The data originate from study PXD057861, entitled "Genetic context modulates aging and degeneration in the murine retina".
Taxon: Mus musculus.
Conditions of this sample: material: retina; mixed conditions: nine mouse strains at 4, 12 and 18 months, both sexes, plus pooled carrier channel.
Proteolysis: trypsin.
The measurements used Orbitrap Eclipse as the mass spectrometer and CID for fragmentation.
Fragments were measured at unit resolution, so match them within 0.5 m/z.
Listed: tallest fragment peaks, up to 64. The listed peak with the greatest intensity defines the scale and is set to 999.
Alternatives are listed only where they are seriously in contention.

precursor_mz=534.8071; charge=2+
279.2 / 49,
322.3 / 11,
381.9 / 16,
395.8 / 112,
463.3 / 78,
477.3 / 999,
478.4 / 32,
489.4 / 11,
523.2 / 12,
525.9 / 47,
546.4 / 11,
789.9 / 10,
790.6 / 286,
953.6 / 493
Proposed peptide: (+304.21)-ALGPFYP [0.99]
Calculated monoisotopic mass: 1067.5976 Da
Mass error: +1.9 ppm
Intensity explained: 41%
Cleavages seen: 4 of 6
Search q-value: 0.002
From protein: Alpha-crystallin A chain (Cryaa, P24622)
Species: Mus musculus
Neutral mass: 1067.600 Da
Peaks accounted for: 279.2 is y2, 489.4 is b2, 546.4 is b3, 790.6 is b5, 953.6 is b6, 525.9 is parent-H2O^2